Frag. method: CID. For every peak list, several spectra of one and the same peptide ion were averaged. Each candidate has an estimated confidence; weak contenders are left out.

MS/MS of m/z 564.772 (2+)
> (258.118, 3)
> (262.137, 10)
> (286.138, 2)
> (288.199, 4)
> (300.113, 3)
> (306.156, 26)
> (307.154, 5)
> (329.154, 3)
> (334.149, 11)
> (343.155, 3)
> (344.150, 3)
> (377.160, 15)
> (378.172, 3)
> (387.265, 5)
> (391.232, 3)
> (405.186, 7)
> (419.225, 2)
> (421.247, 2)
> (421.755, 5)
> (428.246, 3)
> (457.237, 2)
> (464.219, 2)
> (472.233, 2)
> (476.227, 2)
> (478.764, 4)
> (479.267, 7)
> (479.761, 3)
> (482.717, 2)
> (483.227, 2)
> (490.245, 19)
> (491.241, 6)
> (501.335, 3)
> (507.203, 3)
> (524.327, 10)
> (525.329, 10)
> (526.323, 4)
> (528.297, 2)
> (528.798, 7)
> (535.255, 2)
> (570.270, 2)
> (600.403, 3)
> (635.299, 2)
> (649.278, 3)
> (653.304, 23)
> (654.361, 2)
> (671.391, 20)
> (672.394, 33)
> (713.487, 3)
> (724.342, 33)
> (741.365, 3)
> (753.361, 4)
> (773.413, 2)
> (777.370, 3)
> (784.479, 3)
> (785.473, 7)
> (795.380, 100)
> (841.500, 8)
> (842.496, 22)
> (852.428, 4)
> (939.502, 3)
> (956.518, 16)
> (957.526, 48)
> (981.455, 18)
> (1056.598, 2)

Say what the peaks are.
* 258.118 = int. WA
* 262.137 = y2
* 306.156 = a2
* 307.154 = a2 iso1
* 329.154 = int. WAA
* 334.149 = b2
* 377.160 = y3
* 405.186 = b3
* 419.225 = int. AAYI
* 472.233 = y4-H2O
* 476.227 = b4
* 482.717 = y8-NH3(2+)
* 490.245 = y4
* 491.241 = y8(2+)
* 507.203 = int. YIDD
* 635.299 = y5-H2O
* 653.304 = y5
* 724.342 = y6
* 777.370 = y7-H2O
* 795.380 = y7
* 981.455 = y8

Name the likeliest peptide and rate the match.
FWAAYIDDK, very strong, 99%

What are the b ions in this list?
b2, b3 and b4.

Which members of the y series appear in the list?
y2, y3, y4, y5, y6, y7 and y8.

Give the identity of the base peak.
At m/z 795.380: y7, corresponding to the last 7 residues (AAYIDDK), charge 1+.